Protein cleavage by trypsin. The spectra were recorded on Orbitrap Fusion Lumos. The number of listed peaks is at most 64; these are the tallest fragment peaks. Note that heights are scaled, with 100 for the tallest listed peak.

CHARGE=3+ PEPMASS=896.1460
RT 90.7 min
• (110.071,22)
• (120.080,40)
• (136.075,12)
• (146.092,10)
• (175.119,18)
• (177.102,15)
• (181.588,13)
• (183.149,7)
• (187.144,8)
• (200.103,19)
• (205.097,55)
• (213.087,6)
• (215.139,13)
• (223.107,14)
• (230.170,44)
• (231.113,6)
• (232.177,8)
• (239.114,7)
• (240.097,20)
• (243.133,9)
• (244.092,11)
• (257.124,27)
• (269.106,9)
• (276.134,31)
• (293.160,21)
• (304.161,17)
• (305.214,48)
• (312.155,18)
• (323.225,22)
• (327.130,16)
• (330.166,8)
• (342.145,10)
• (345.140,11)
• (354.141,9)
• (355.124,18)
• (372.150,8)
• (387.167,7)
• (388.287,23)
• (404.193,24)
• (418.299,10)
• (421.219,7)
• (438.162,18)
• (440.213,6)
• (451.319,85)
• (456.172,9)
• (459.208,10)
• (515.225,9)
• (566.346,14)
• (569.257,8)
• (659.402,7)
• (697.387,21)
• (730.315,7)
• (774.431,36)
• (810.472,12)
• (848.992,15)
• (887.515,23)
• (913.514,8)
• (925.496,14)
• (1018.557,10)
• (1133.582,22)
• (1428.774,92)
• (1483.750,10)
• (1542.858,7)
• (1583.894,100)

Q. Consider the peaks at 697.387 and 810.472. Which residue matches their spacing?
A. Observed 113.085, residue mass 113.084, matched to leucine or isoleucine (L/I).

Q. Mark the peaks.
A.
y1+ +K[TMTpro]	451.319
y2+ +D	566.346
y3+ +M	697.387
y4+ +L	810.472
y5+ +D	925.496
y8+ +PEK[TMTpro]	1583.894
y9++ +I	848.992
y10++ +E	913.514
b2+ +FG	205.097
b3+ +A	276.134
b4+ +Q	404.193
b4-NH3+	387.167
b5-NH3+	515.225
b7-H2O+	730.315
a2+	177.102
int. GAQ	257.124
int. DTI-H2O	312.155
int. QDT-H2O	327.130
int. DTI	330.166
int. QDT	345.140
int. QQD	372.150
int. DTIE	459.208
int. PEK[TMTpro]	659.402
int. PEK[TMTpro]D	774.431
int. PEK[TMTpro]DL	887.515
int. PEK[TMTpro]DLM	1018.557
F immonium	120.080
cleaved tag	305.214

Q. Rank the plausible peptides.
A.
1. FGAQQDTIEIPEK[TMTpro]DLMDK[TMTpro], 99%